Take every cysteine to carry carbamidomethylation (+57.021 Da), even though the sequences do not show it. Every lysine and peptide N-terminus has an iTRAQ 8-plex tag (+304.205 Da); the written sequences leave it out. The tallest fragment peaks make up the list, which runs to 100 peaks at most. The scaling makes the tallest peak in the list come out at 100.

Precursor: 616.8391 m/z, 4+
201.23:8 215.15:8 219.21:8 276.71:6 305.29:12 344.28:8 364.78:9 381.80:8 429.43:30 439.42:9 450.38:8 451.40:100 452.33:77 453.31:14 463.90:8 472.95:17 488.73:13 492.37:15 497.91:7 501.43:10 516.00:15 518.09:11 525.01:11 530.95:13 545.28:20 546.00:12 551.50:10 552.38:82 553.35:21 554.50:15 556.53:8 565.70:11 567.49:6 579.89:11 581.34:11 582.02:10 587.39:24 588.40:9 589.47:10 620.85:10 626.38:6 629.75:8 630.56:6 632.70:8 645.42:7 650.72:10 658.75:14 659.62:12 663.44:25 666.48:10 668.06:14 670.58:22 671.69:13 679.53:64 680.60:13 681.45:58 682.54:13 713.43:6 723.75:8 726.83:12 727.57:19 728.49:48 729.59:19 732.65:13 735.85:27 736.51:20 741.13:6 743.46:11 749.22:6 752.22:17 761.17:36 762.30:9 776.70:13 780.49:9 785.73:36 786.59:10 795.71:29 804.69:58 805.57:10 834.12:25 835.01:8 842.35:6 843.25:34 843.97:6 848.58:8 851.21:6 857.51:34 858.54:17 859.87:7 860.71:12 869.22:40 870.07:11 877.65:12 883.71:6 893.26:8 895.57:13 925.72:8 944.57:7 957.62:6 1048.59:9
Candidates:
* FYLESGEQVLVDVETK (prob. 0.99)
Mass error: -3.5 ppm; Bonds covered: 13 of 15; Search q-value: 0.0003; From protein: Small ribosomal subunit protein mS25 (Mrps25, Q4QR80); Residues: 78-93; Observed mass: 2463.327 Da
Interpreted peaks:
451.40 → y1
552.38 → y2
679.53 → b9^2
681.45 → y3
804.69 → y12^2
728.49 → b3
869.22 → y13^2
761.17 → y11^2
785.73 → b11^2
843.25 → b12^2
857.51 → b4
429.43 → b4^2
735.85 → b10^2
663.44 → y3-H2O
587.39 → a2
670.58 → b9-H2O^2
553.35 → y2 M+1
729.59 → b3 M+1
858.54 → b4 M+1
668.06 → y9^2
895.57 → y5
732.65 → y10^2
682.54 → y3 M+1
780.49 → y4
925.72 → y14^2
497.91 → y6^2
944.57 → b5
276.71 → y2^2

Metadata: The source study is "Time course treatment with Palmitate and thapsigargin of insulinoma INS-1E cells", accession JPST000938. Taxonomy: Rattus rattus. The sample: material: INS-1E insulinoma cells; strain: INS-1E. The sample was digested using trypsin. Mass spectrometer LTQ Orbitrap Velos, fragmentation CID. Fragment tolerance: 0.5 m/z.